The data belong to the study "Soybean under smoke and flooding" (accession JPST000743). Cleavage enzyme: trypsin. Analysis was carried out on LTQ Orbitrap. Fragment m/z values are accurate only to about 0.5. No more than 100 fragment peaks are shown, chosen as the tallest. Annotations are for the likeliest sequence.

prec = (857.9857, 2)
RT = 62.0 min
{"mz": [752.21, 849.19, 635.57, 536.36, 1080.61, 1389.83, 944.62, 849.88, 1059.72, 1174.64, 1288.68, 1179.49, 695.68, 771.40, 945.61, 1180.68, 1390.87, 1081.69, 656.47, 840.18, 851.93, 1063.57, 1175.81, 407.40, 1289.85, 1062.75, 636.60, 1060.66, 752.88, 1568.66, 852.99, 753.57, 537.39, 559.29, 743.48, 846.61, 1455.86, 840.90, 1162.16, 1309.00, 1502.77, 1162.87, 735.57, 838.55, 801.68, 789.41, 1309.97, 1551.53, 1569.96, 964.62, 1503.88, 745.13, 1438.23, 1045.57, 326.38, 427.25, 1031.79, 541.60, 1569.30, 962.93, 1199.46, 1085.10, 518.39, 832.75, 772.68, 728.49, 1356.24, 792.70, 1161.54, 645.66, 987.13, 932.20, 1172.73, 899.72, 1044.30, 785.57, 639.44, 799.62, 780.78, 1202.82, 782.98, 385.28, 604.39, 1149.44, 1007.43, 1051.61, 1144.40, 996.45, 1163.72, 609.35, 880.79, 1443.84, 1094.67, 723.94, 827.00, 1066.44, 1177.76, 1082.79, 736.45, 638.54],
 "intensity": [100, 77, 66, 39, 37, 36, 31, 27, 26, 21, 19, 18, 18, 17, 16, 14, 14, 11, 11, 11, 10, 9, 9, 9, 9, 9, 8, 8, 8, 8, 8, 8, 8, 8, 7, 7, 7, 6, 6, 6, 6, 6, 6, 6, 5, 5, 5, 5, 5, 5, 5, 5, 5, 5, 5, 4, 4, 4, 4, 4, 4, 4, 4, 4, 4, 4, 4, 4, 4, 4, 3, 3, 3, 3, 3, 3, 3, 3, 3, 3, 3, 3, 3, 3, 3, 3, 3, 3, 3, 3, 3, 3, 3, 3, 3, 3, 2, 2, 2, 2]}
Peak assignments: {"407.40": "y3", "536.36": "y4", "635.57": "y5", "944.62": "y8", "1059.72": "y9", "1174.64": "y10", "1288.68": "y11", "1389.83": "y12", "695.68": "y12(2+)", "1502.77": "y13", "752.21": "y13(2+)", "326.38": "b3", "427.25": "b4", "656.47": "b6", "771.40": "b7", "1080.61": "b10", "1179.49": "b11", "1455.86": "b13", "1568.66": "b14", "518.39": "y4-H2O", "638.54": "b6-H2O", "639.44": "b6-NH3", "964.62": "b9-NH3", "1062.75": "b10-H2O", "1063.57": "b10-NH3", "849.19": "p-H2O(2+)", "849.88": "p-NH3(2+)", "537.39": "y4 M+1", "636.60": "y5 M+1", "945.61": "y8 M+1", "1060.66": "y9 M+1", "1081.69": "b10 M+1", "1175.81": "y10 M+1", "1180.68": "b11 M+1", "1289.85": "y11 M+1", "1390.87": "y12 M+1", "1503.88": "y13 M+1"}
Hits:
  LVLTNDDPLVVEFLK 0.99
Modified residues: none
Elemental formula: C80H131N17O24
Monoisotopic mass: 1713.9553 Da
Precursor mass error: +0.9 ppm
Explained intensity: 72%
Cleavages seen: 11 of 14
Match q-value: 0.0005
Residues whose order the peaks leave open: L1-V2, P8-V10